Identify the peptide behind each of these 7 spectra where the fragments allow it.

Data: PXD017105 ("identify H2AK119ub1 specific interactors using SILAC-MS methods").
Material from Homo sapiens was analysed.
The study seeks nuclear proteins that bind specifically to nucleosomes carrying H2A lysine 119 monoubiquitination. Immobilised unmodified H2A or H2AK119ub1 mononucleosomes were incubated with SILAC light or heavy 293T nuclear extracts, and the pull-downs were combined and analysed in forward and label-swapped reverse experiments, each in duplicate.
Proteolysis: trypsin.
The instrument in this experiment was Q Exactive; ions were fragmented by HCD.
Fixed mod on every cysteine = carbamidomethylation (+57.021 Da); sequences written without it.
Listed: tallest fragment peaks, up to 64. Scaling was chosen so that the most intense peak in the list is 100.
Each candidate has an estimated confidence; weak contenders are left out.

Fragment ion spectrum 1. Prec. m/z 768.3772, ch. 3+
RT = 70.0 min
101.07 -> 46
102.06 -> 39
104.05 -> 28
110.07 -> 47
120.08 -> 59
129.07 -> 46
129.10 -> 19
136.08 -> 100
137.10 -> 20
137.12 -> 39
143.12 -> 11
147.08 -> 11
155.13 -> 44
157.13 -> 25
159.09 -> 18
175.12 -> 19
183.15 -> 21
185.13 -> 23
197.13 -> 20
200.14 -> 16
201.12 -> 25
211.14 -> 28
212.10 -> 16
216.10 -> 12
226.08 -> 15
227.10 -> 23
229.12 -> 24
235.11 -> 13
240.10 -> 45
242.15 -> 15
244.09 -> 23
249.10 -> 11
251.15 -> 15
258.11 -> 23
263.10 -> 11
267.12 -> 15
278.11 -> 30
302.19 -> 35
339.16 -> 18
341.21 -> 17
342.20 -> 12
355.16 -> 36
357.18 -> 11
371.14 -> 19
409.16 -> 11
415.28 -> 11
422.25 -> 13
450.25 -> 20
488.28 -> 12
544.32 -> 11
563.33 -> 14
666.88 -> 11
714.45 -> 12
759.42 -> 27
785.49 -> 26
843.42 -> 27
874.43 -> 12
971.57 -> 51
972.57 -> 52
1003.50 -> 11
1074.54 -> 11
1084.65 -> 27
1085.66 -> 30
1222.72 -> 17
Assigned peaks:
  101.07 Imm-Q
  102.06 a1
  120.08 Imm-F
  136.08 Imm-Y
  137.12 y1-H2O
  155.13 y1
  159.09 Imm-W
  216.10 a2
  226.08 b2-H2O
  244.09 b2
  339.16 b3-H2O
  341.21 y2
  355.16 internal-QPE
  357.18 b3
  488.28 y3
  1003.50 y8
  1074.54 y9
Rank 1: ENLQPEQIYNADETGLFWK[+8.0142] (85%) or none of these (15%)

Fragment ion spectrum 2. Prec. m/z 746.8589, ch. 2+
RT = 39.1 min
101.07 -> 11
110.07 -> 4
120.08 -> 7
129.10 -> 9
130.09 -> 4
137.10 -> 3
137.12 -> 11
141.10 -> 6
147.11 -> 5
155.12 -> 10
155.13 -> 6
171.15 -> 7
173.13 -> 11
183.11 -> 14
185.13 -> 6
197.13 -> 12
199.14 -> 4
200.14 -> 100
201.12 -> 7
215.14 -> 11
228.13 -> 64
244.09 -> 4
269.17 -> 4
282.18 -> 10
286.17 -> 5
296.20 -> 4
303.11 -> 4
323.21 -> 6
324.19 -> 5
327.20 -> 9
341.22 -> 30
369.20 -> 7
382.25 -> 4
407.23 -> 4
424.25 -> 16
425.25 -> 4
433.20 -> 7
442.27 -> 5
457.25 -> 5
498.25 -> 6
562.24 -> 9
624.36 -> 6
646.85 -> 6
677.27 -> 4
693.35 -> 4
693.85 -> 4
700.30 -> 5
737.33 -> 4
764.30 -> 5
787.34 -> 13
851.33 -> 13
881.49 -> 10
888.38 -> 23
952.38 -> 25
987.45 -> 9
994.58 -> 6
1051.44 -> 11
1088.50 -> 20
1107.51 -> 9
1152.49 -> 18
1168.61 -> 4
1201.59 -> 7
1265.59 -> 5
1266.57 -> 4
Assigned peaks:
  137.12 y1-H2O
  155.13 y1
  173.13 internal-TV-CO
  183.11 internal-TV-H2O
  197.13 internal-LT-H2O
  200.14 a2
  201.12 internal-TV
  215.14 internal-LT
  228.13 b2
  286.17 y2
  323.21 b3-H2O
  324.19 b3-NH3
  341.22 b3
  369.20 y3-CH4SO
  424.25 b4-H2O
  433.20 y3
  442.27 b4
  498.25 y4-CH4SO
  562.24 y4
  677.27 y5
  700.30 y6-CH4SO
  764.30 y6
  787.34 y7-CH4SO
  851.33 y7
  888.38 y8-CH4SO
  952.38 y8
  987.45 y9-CH4SO
  1051.44 y9
  1088.50 y10-CH4SO
  1152.49 y10
  1201.59 y11-CH4SO
  1265.59 y11
Rank 1: NLLTVTSSDEM[+15.9949]MK[+8.0142] (95%) or NLLTVTSSDEMM[+15.9949]K[+8.0142] (5%)
Positional isomers that this scan does not fully resolve.

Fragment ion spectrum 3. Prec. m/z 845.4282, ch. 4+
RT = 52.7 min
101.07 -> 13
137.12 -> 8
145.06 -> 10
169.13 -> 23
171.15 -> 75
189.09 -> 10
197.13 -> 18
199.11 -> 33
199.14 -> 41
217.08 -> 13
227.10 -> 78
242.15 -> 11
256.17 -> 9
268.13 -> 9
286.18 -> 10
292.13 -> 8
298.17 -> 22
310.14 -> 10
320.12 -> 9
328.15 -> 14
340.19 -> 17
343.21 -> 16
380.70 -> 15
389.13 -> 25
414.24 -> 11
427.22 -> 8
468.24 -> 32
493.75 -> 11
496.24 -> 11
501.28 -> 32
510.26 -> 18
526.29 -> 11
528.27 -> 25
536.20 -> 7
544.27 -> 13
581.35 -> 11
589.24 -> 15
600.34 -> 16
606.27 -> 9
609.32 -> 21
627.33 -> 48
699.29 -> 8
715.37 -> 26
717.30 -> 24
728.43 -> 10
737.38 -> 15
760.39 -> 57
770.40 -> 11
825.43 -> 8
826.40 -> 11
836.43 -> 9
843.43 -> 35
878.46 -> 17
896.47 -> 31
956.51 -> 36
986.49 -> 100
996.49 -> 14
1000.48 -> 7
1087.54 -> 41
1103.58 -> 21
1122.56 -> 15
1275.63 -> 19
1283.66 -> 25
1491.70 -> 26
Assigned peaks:
  101.07 Imm-Q
  199.11 b2
  298.17 internal-VPT
  310.14 b3-H2O
  328.15 b3
  340.19 internal-LEP
  380.70 y7++
  427.22 internal-LEPS
  493.75 y9++
  544.27 y10++
  589.24 internal-PSTSTD
  760.39 y7
  986.49 y9
  1000.48 y19++
  1087.54 y10
  1283.66 y12
Rank 1: TPETLVPTAPKLEPSTSTDQPVTPEPTSQATR as its M+2 isotope (30%) or TPETLVPTAPKLEPSTSTDQ[+0.9840]PVTPEPTSQATR as its M+1 isotope (25%) or TPETVLPTAPKLEPSTSTDQPVTPEPTSQATR as its M+2 isotope (5%) or none of these (40%)

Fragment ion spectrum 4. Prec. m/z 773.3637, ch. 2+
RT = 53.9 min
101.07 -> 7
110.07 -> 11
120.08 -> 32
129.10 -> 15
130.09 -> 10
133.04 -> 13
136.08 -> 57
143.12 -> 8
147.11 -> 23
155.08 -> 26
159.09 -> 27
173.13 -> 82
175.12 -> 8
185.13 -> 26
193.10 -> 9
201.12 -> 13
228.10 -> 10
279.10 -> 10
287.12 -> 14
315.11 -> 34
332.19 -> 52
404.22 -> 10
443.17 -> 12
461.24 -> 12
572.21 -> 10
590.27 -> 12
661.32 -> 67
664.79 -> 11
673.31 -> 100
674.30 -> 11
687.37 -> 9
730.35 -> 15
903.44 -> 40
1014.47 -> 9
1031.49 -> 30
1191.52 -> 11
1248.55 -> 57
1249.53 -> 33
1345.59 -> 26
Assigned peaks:
  101.07 Imm-Q
  120.08 Imm-F
  133.04 Imm-C(cam)
  155.08 internal-PG
  173.13 a2
  185.13 y1
  201.12 b2
  315.11 internal-PGC
  332.19 y2
  443.17 internal-PGCQ
  461.24 y3
  572.21 internal-PGCQE
  590.27 y4
  661.32 y5
  664.79 y11-NH3++
  673.31 y11++
  903.44 y7
  1014.47 y8-NH3
  1031.49 y8
  1191.52 y9
  1248.55 y10
  1345.59 y11
Rank 1: SLPGCQEIAEEFR[+10.0083] (99%)

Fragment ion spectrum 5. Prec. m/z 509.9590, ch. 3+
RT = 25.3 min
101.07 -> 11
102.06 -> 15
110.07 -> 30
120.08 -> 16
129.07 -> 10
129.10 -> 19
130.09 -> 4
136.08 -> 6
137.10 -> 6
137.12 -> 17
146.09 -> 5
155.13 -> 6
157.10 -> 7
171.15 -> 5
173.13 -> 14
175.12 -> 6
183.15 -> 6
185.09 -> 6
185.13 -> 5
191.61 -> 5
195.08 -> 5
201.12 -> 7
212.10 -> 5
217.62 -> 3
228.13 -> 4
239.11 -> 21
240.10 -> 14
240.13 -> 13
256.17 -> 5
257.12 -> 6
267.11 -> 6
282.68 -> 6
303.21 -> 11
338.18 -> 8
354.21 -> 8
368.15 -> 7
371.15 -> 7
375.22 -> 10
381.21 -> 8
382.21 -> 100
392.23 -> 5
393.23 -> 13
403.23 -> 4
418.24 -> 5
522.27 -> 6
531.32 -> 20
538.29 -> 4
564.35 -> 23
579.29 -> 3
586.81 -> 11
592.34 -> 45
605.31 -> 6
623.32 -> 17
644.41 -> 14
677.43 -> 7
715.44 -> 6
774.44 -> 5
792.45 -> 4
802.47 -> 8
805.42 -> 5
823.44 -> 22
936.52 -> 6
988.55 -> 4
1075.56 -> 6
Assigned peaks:
  101.07 Imm-Q
  102.06 Imm-E
  110.07 Imm-H
  137.12 y1-H2O
  155.13 y1
  173.13 internal-IS-CO
  191.61 b3++
  201.12 internal-IS
  239.11 internal-HT
  240.13 b4++
  256.17 y2
  267.11 internal-EH
  354.21 a3
  368.15 internal-TEH
  375.22 y3-H2O
  382.21 b3
  393.23 y3
  522.27 y4
  564.35 a5
  592.34 b5
  605.31 y5-H2O
  623.32 y5
  774.44 b7-H2O
  792.45 b7
  805.42 y7-H2O
  823.44 y7
  936.52 y8
Rank 1: R[+10.0083]SQPLISLTEHTK[+8.0142] (99%)

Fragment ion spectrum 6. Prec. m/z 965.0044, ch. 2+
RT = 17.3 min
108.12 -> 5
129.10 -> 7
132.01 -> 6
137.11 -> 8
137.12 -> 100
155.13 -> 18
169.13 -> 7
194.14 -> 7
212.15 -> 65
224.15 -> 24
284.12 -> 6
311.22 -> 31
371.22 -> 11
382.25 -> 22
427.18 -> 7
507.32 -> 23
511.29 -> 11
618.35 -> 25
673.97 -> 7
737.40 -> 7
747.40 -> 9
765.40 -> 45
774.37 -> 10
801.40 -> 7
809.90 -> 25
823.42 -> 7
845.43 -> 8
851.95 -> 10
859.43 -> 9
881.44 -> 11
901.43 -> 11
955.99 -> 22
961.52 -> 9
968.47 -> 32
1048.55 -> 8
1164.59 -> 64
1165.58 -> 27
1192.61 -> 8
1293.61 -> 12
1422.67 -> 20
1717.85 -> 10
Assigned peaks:
  137.12 y1-H2O
  155.13 y1
  194.14 y2-H2O
  212.15 y2
  224.15 internal-SK[+8.0142]
  284.12 internal-GPE
  311.22 y3
  371.22 b3
  382.25 y4
  427.18 internal-PEEA
  507.32 b4
  511.29 y5
  618.35 b5-H2O
  737.40 y7
  747.40 b6-H2O
  765.40 b6
  774.37 b14++
  801.40 b15-NH3++
  809.90 b15++
  823.42 y16++
  845.43 b7-NH3
  859.43 b16++
  881.44 y9
  955.99 p-H2O++
  961.52 b8
  968.47 y10
  1048.55 b9
  1164.59 y12
  1192.61 b11
  1422.67 y14
  1717.85 b16
Rank 1: K[+8.0142]FSK[+8.0142]EEPVSSGPEEAVGK[+8.0142] (99%)

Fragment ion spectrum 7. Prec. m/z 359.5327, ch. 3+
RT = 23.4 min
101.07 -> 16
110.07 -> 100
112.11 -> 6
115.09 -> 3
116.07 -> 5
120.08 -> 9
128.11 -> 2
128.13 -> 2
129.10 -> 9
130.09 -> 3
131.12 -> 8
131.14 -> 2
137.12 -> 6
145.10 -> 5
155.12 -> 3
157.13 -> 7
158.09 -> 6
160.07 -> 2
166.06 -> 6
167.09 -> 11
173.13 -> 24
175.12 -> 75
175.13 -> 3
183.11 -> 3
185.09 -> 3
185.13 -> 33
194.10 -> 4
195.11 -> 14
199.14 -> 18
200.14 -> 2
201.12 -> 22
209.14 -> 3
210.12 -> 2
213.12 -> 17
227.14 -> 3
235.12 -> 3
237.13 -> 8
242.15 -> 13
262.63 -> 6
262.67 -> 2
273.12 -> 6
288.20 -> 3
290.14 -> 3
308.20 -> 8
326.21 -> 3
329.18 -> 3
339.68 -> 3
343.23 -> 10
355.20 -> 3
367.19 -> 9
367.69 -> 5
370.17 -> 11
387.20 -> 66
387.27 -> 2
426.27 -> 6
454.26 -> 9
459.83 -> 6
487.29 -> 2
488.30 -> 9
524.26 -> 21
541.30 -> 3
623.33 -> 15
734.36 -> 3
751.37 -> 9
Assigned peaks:
  101.07 Imm-Q
  110.07 Imm-H
  158.09 y1-NH3
  173.13 internal-SL-CO
  175.12 y1
  183.11 internal-SL-H2O
  185.13 a2
  194.10 y3++
  195.11 b2-H2O
  201.12 internal-SL
  209.14 internal-VH-CO
  213.12 b2
  235.12 internal-HP
  237.13 internal-VH
  242.15 internal-LQ
  262.63 y4++
  273.12 y2-NH3
  290.14 y2
  308.20 b3-H2O
  326.21 b3
  329.18 internal-SLQ
  367.19 y6-H2O++
  367.69 y6-NH3++
  370.17 y3-NH3
  387.20 y3
  426.27 a4
  454.26 b4
  524.26 y4
  623.33 y5
  734.36 y6-NH3
  751.37 y6
Rank 1: [+26.0157]-VSLQVHPDR (90%)